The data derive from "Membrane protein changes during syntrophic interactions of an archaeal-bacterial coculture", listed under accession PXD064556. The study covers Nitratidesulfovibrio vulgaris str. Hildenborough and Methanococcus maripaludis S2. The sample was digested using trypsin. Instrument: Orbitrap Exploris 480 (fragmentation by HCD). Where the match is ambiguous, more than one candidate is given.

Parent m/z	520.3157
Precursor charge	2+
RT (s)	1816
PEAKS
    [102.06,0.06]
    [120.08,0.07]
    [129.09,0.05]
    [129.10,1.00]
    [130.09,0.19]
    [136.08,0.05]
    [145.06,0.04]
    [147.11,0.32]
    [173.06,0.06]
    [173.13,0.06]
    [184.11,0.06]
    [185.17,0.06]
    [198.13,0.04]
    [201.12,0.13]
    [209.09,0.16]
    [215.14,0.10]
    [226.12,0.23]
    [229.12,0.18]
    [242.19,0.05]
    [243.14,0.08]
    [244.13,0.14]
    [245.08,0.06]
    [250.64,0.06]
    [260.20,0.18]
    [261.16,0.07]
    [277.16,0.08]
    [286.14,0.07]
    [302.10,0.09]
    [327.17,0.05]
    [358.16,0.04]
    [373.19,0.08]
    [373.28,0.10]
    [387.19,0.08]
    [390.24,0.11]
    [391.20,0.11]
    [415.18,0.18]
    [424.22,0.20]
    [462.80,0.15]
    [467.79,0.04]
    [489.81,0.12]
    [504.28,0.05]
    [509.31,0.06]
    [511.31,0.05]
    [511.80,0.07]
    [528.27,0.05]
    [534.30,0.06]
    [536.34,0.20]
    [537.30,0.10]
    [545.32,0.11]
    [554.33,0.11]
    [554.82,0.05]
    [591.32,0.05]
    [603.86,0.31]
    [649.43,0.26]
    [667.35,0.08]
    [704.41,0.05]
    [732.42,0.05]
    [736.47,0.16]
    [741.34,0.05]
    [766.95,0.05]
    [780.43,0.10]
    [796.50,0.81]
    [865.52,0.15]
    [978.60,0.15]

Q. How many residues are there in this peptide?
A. It has 8 residues.

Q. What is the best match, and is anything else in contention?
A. {"DKFLYLLK": "firm"}

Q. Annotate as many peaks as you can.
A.
120.08: immonium F
129.10: y_1-H2O
130.09: y_1-NH3
136.08: immonium Y
147.11: y_1
226.12: b_2-H2O
242.19: y_2-H2O
244.13: b_2
260.20: y_2
261.16: int FL
277.16: int LY
373.19: b_3-H2O
373.28: y_3
390.24: y_6-NH3(2+)
391.20: b_3
424.22: int FLY
462.80: y_7(2+)
504.28: b_4
511.31: precursor-H2O(2+)
511.80: precursor-NH3(2+)
536.34: y_4
537.30: int FLYL
649.43: y_5
667.35: b_5
780.43: b_6
796.50: y_6